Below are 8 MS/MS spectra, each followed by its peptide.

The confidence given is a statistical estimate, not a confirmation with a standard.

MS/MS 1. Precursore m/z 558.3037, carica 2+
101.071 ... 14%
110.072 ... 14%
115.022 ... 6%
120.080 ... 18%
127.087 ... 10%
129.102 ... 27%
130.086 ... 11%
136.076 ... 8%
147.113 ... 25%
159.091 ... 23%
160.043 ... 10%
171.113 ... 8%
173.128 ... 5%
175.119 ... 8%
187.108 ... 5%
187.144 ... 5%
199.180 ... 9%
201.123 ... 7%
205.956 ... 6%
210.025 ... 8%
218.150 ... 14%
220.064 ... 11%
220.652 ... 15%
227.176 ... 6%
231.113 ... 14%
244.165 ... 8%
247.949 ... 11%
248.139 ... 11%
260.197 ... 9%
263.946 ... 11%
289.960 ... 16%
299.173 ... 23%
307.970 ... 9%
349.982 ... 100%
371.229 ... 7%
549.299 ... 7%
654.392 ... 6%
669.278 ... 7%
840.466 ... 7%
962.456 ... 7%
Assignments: 101.071 = a1, 110.072 = imm H, 120.080 = imm F, 129.102 = y1-H2O, 130.086 = y1-NH3, 147.113 = y1, 159.091 = imm W, 201.123 = y2-NH3, 218.150 = y2, 248.139 = a2, 549.299 = p-H2O^2, 654.392 = y6, 669.278 = b5-NH3, 840.466 = y7
Putative IDs:
1) QFWSHLVAK | 98%
Precursor error: +0.4 ppm; Cleavages seen: 4 of 8; Precursor neutral mass: 1114.593 Da

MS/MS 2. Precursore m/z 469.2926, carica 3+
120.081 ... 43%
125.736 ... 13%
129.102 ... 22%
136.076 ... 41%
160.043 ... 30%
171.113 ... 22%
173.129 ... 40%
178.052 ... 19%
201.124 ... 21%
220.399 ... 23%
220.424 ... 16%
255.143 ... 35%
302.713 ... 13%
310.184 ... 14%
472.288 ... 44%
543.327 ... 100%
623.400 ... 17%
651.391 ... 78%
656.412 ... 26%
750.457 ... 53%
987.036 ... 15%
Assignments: 171.113 = b2, 173.129 = int. VT-CO, 201.124 = int. VT, 255.143 = y2-NH3, 472.288 = y4, 543.327 = y5, 623.400 = a7, 651.391 = b7, 656.412 = y6, 750.457 = b8
Putative IDs:
1) VAGRPAVVLAVTPR | 90%
Precursor error: -0.4 ppm; Cleavages seen: 5 of 13; Precursor neutral mass: 1404.856 Da

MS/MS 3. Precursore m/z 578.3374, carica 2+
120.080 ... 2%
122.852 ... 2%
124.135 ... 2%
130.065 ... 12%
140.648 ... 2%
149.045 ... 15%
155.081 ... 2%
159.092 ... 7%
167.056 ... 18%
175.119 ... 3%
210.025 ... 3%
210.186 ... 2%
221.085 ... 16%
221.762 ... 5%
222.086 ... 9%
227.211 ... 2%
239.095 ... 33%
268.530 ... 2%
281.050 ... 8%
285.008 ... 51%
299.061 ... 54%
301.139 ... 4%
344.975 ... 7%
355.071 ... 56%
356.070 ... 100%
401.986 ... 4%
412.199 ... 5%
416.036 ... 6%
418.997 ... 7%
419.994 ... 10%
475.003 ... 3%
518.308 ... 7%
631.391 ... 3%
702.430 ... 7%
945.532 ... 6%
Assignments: 120.080 = imm F, 159.092 = imm W, 175.119 = y1, 518.308 = y4, 631.391 = y5, 702.430 = y6, 945.532 = y8
Putative IDs:
1) LPGWALPFVR | 90%
Precursor error: +0.2 ppm; Cleavages seen: 5 of 9; Precursor neutral mass: 1154.660 Da

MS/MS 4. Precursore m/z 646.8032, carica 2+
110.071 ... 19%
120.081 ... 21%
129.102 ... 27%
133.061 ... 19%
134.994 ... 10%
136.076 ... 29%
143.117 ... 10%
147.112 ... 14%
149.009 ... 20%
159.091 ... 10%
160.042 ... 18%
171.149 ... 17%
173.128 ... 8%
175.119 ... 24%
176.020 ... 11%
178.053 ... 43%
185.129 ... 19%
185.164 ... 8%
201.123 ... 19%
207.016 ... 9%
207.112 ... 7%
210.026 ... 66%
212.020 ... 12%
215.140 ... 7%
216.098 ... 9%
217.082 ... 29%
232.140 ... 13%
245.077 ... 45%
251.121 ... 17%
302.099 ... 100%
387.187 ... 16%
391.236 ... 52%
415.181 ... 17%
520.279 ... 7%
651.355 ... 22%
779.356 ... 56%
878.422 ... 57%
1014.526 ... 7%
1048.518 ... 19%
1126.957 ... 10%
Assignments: 120.081 = imm F, 129.102 = y1-H2O, 147.112 = y1, 217.082 = a2, 245.077 = b2, 302.099 = b3, 387.187 = a4, 391.236 = y3, 415.181 = b4, 520.279 = y4, 779.356 = y7, 878.422 = y8, 1048.518 = y10
Putative IDs:
1) DEGLVGSDEPFK | 99%
Precursor error: -1.1 ppm; Cleavages seen: 7 of 11; Precursor neutral mass: 1291.592 Da

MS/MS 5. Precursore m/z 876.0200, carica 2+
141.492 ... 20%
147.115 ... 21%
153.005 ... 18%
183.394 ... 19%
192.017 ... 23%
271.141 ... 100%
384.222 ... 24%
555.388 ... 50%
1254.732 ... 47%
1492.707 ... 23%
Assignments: 147.115 = y1, 271.141 = b3, 384.222 = b4, 555.388 = y5, 1254.732 = y12
Putative IDs:
1) GVNLLGVDSVELPLVVK | 90%
Precursor error: +0.8 ppm; Cleavages seen: 5 of 16; Precursor neutral mass: 1750.025 Da

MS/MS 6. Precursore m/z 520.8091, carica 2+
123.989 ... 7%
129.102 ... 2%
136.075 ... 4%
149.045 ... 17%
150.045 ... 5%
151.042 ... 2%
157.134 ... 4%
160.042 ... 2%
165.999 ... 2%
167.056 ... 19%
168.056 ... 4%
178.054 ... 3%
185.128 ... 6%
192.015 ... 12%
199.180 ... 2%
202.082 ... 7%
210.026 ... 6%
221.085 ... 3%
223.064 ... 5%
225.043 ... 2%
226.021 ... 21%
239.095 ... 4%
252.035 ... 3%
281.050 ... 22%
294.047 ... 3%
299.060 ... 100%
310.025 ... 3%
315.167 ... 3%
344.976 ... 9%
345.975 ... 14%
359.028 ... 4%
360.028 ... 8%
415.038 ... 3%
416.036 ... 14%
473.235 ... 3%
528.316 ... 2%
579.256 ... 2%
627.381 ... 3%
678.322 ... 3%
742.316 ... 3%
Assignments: 129.102 = y1-H2O, 202.082 = b2, 315.167 = b3, 528.316 = y5, 627.381 = y6
Putative IDs:
1) SNLVVGPINK | 90%
Precursor error: +1.0 ppm; Cleavages seen: 4 of 9; Precursor neutral mass: 1039.604 Da

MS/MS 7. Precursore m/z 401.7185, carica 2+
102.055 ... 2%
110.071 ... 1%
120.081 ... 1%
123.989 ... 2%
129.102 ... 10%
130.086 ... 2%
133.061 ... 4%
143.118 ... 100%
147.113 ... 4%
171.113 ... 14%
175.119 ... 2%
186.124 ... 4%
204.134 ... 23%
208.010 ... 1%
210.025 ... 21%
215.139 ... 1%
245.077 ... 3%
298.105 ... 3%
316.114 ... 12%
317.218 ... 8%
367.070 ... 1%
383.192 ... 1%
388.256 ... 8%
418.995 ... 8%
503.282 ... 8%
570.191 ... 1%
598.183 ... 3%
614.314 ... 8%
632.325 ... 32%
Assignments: 102.055 = imm E, 129.102 = y1-H2O, 130.086 = y1-NH3, 143.118 = a2, 147.113 = y1, 171.113 = b2, 186.124 = y2-H2O, 204.134 = y2, 245.077 = int. ED, 298.105 = int. EDA-H2O, 316.114 = int. EDA, 317.218 = y3, 388.256 = y4, 503.282 = y5, 614.314 = y6-H2O, 632.325 = y6
Putative IDs:
1) GIEDALGK | 99%
Precursor error: -1.0 ppm; Cleavages seen: 6 of 7; Precursor neutral mass: 801.422 Da

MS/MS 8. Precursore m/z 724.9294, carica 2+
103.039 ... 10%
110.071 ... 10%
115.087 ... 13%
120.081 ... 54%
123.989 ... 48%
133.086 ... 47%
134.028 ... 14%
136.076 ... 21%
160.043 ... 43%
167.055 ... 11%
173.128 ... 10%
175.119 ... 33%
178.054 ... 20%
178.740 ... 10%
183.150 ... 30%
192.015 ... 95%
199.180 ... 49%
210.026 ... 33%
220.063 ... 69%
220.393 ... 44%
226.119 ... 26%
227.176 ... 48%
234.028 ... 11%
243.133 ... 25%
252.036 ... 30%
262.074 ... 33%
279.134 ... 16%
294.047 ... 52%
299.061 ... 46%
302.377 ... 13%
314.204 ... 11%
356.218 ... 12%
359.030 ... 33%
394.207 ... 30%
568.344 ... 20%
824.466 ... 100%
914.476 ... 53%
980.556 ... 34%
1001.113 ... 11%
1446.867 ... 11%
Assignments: 136.076 = imm Y, 175.119 = y1, 199.180 = a2, 227.176 = b2, 356.218 = b3, 824.466 = y6, 980.556 = y8
Putative IDs:
1) LLELGVPYYLIR | 90%
Precursor error: +0.2 ppm; Cleavages seen: 5 of 11; Precursor neutral mass: 1447.844 Da

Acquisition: Peptides were produced with trypsin as the protease. These spectra were measured on Orbitrap Fusion. Note that fragments of known charge are reported as if singly charged.